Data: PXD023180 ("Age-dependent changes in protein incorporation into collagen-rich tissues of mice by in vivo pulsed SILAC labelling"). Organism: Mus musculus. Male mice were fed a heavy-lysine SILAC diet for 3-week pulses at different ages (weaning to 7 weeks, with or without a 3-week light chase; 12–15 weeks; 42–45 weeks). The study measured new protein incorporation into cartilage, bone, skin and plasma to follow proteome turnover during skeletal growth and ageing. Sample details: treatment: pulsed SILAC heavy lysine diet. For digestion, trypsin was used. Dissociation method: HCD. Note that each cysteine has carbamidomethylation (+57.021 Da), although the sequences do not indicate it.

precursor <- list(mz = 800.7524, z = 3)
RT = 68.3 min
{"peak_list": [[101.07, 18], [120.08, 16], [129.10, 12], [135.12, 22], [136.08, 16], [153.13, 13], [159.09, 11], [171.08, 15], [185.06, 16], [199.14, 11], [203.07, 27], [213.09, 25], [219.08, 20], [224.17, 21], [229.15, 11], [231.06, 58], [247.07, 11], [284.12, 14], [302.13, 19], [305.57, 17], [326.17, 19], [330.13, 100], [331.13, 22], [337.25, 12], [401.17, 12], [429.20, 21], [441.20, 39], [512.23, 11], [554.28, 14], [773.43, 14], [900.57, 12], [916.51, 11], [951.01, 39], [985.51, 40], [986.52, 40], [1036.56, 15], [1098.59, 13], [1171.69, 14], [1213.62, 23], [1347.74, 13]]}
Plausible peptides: {"DDVVAPDLDLK(+6)DLPDLCYLAK(+6)": 0.99}
Mods: a heavy SILAC label on K11 and a heavy SILAC label on K21
Formula: C94[13C]12H170N24O36S
Theoretical neutral mass: 2399.2333 Da
Matched intensity: 72%
Measured neutral mass: 2399.235 Da
Fragment annotation: 135.12 is y_1-H2O, 136.08 is immonium Y, 153.13 is y_1, 199.14 is internal VV, 203.07 is a_2, 213.09 is internal PD, 224.17 is y_2, 231.06 is b_2, 284.12 is internal APD, 302.13 is a_3, 326.17 is internal PDL, 330.13 is b_3, 337.25 is y_3, 429.20 is b_4, 441.20 is internal PDLD, 554.28 is internal PDLDL, 773.43 is y_6, 951.01 is y_16^2, 985.51 is y_8, 986.52 is y_17^2, 1098.59 is y_9, 1213.62 is y_10, 1347.74 is y_11